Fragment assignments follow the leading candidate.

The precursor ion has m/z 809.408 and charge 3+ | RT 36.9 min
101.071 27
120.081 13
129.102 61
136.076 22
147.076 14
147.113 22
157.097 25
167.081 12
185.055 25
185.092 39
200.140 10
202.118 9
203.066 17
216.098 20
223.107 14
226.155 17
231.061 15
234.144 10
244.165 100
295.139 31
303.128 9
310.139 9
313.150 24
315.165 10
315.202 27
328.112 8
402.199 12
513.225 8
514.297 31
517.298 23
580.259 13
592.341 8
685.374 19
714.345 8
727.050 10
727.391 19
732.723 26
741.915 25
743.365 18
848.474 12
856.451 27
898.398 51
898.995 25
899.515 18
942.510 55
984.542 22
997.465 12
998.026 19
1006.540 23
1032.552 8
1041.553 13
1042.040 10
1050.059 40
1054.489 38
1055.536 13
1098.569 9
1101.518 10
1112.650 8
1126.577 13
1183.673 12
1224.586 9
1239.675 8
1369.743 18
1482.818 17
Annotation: none
Likeliest peptide: unassigned

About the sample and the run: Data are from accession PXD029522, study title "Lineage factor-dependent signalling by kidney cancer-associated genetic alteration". In terms of species, the sample is from Homo sapiens. RIME (rapid immunoprecipitation mass spectrometry of endogenous proteins) was used to define the chromatin-associated interactomes of the renal lineage factor PAX8 and the oncogenic factor HIF2A in the metastatic clear cell renal cell carcinoma line 786-M1A. Pull-downs with PAX8 or HIF2A antibodies were compared with rabbit IgG controls, four replicates each. The sample: material: cells; health: clear cell renal cell carcinoma; treatment: rabbit IgG control pull-down. Proteins were cut into peptides with trypsin. Data were collected with HCD fragmentation on Q Exactive.